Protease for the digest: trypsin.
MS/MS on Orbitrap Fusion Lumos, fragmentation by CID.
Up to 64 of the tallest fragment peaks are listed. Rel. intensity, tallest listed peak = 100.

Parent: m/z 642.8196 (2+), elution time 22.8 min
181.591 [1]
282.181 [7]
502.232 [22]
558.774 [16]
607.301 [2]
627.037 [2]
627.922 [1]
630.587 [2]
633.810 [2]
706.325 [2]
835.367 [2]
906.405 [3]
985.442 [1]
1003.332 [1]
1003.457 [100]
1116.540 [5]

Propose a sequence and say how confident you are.
APIPAEEEATEK
Confidence in the match: confident, 99%
Could also be: none

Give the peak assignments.
- y9, 1003.457
- y9^2, 502.232
- y10^2, 558.774
- b3, 282.181
- y10, 1116.540
- y8, 906.405
- y11^2, 607.301
- y7, 835.367
- precursor-H2O^2, 633.810
- y6, 706.325
- y9-H2O, 985.442

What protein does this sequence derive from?
Uncharacterized protein (NVIE_010650, A0A060HNZ6, Nitrososphaera viennensis), residues 168 to 179.

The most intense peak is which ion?
The ion at m/z 1003.457 is y9, corresponding to the last 9 residues (PAEEEATEK), charge 1+.

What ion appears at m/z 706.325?
The ion y6 accounts for m/z 706.325: the last 6 residues (EEATEK), charge 1+.